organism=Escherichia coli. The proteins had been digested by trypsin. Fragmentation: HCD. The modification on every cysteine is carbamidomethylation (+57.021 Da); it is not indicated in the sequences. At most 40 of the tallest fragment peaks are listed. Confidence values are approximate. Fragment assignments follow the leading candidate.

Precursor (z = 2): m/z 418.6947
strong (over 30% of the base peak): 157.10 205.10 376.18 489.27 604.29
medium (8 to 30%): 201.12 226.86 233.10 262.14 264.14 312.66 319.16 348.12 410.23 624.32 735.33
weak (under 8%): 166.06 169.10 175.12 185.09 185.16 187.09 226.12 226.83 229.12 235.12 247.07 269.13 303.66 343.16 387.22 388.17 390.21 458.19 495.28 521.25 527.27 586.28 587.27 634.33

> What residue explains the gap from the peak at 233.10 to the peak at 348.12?
They sit 115.02 apart, and that matches aspartate (D) (residue mass 115.03).

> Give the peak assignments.
262.14 is y2 +DK | 319.16 is y3 +G | 376.18 is y4 +G | 489.27 is y5 +I | 604.29 is y6 +D | 735.33 is y7 +M | 233.10 is b2 +TM | 348.12 is b3 +D | 586.28 is y6-18 | 587.27 is y6-17 | 205.10 is a2 | 201.12 is internal DI-28 | 229.12 is internal DI | 247.07 is internal MD | 343.16 is internal DIGG

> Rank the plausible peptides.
{"TMDIGGDK": "99%"}

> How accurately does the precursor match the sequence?
The deviation from the calculated m/z of 418.6946 is +0.3 ppm.

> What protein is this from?
Multiphosphoryl transfer protein (fryA, Q8XBQ8), residues 442 to 449 (other genes whose proteins hold it: 3).

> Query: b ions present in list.
b2 and b3.